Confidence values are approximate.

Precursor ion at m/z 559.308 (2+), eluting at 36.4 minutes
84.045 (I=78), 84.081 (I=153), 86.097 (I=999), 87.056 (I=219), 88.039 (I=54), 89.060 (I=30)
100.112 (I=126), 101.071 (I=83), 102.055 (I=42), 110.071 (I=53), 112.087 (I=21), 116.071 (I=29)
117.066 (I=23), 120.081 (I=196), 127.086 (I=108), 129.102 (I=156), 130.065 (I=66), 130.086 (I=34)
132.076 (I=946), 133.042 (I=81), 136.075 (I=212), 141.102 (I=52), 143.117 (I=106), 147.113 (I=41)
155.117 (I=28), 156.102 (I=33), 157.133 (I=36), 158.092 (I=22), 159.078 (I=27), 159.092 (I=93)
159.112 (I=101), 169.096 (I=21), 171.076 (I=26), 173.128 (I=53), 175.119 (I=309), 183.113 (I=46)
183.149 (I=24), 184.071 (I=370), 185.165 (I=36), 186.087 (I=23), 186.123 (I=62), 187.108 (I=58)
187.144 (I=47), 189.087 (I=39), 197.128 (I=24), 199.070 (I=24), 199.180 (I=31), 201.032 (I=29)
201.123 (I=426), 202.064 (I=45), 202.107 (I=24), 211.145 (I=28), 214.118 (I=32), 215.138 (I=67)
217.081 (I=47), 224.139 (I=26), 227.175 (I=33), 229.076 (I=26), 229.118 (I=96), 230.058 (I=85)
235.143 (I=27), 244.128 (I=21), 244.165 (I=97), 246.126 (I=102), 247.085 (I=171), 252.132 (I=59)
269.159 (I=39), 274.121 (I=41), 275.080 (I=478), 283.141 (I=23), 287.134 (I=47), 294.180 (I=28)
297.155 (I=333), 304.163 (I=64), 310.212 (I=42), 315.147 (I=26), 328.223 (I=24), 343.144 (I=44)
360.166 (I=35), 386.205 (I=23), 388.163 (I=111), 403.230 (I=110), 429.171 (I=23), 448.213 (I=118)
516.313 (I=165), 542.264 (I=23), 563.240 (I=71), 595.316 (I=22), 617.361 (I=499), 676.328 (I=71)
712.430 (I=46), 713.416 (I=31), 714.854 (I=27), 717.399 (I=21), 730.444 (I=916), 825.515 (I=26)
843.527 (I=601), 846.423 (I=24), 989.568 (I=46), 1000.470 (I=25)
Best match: (cam)-GC(cam)ILTLVER
Confidence: probable
Explained intensity: 54% | Cleavages seen: 7 of 8 | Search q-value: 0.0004 | Order not fixed by the main ion series: G1-C2
Annotated peaks: 175.119 is y1, 304.163 is y2, 403.230 is y3, 516.313 is y4, 617.361 is y5, 730.444 is y6, 843.527 is y7, 275.080 is b2, 388.163 is b3, 158.092 is y1-NH3, 287.134 is y2-NH3, 386.205 is y3-NH3, 712.430 is y6-H2O, 713.416 is y6-NH3, 825.515 is y7-H2O, 87.056 is a1, 247.085 is a2, 360.166 is a3, 187.144 is internal LT-CO, 197.128 is internal LT-H2O, 199.180 is internal IL-CO, 201.123 is internal VE-CO, 215.138 is internal LT, 227.175 is internal IL, 229.118 is internal VE, 246.126 is internal C(cam)I-CO, 274.121 is internal C(cam)I, 310.212 is internal ILT-H2O, 328.223 is internal ILT, 84.045 is imm(E-H2O), 86.097 is imm(L/I), 102.055 is imm(E), 112.087 is imm(R-NH3), 133.042 is imm(C(cam))

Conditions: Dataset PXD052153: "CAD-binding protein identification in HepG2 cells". Sample source (organism): Homo sapiens. Sample details: strain: HepG2; material: cell lysate; genotype: stable expression of FLAG-tagged CAD; treatment: pull-down with bait FLAG-CAD; extract: anti-FLAG M2 affinity purification, on-bead tryptic digest. Enzymatic digestion was performed using trypsin. Recorded with HCD fragmentation (instrument: Q Exactive).